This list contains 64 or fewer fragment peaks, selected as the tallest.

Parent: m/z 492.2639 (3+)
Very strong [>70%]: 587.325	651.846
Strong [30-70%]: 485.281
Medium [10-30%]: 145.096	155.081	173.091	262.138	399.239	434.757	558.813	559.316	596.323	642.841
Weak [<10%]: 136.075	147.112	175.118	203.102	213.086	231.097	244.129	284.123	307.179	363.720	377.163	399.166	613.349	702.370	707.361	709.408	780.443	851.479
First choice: ATEGFTAALPGQRR, probability 99%
Mods: none; Intensity explained: 92%; Backbone bonds with an ion: 10 of 13; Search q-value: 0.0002; Order not shown by the fragments: P10-R13
Assignments:
a(2)	145.10
b(2)-H2O	155.08
b(2)	173.09
y(1)	175.12
int. TE-CO	203.10
int. TE-H2O	213.09
int. TE	231.10
int. TAA	244.13
b(3)-H2O	284.12
y(5)++	307.18
y(6)++	363.72
y(7)++	399.24
y(8)++	434.76
y(9)++	485.28
y(10)++	558.81
y(10)++ iso1	559.32
y(11)++	587.33
y(5)-NH3	596.32
y(5)	613.35
y(12)-H2O++	642.84
y(12)++	651.85
y(13)++	702.37
y(6)-NH3	709.41
y(7)-NH3	780.44
y(8)-NH3	851.48

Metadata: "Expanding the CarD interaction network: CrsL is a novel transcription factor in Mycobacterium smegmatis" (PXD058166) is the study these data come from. The origin of the sample is Mycolicibacterium smegmatis. Recorded for this sample: material: cells; genotype: wild type (untagged); time: stationary phase (24 h); medium: Middlebrook 7H9 with 0.2% glycerol and 0.05% Tween 80; extract: anti-FLAG immunoprecipitation eluate. Enzyme used for proteolysis: trypsin. Spectra from Orbitrap Fusion Lumos, fragmentation method HCD.